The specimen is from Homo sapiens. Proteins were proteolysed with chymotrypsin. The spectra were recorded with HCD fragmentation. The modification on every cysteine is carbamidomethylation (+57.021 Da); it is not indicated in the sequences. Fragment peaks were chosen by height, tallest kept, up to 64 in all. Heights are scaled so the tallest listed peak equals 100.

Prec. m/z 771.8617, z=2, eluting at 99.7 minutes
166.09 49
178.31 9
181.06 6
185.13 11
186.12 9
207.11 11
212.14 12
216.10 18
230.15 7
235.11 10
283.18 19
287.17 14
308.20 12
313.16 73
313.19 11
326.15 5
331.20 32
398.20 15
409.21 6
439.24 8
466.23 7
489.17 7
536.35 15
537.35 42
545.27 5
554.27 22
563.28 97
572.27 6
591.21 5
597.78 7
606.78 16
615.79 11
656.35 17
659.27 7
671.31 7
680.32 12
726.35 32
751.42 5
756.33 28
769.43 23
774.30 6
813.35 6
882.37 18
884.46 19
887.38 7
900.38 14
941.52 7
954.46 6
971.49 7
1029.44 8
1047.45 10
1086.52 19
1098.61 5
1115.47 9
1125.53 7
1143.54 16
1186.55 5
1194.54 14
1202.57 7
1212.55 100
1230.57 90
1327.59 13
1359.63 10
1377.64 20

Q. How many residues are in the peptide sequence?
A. Number of residues: 14.

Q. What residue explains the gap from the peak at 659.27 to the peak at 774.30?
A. Between the peaks lies a gap of 115.03, matching aspartate (D), for which the residue mass is 115.03.

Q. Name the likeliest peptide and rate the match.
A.
1) KTTPPMLDSDGSFF	confident

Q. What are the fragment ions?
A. 166.09 y1, 313.16 y2, 659.27 y6, 774.30 y7, 887.38 y8, 1115.47 y10, 230.15 b2, 331.20 b3, 656.35 b6, 769.43 b7, 884.46 b8, 971.49 b9, 1086.52 b10, 1143.54 b11, 572.27 b11 2+, 1230.57 b12, 615.79 b12 2+, 1377.64 b13, 212.14 b2-H2O, 313.19 b3-H2O, 751.42 b7-H2O, 954.46 b9-NH3, 1125.53 b11-H2O, 606.78 b12-H2O 2+, 1359.63 b13-H2O, 680.32 b13-H2O 2+, 1202.57 a12, 207.11 SF-CO internal, 235.11 SF internal, 326.15 PPM internal, 439.24 PPML internal, 554.27 PPMLD internal

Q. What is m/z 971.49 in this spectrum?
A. m/z 971.49 represents b9, namely the first 9 residues (KTTPPMLDS), charge 1+.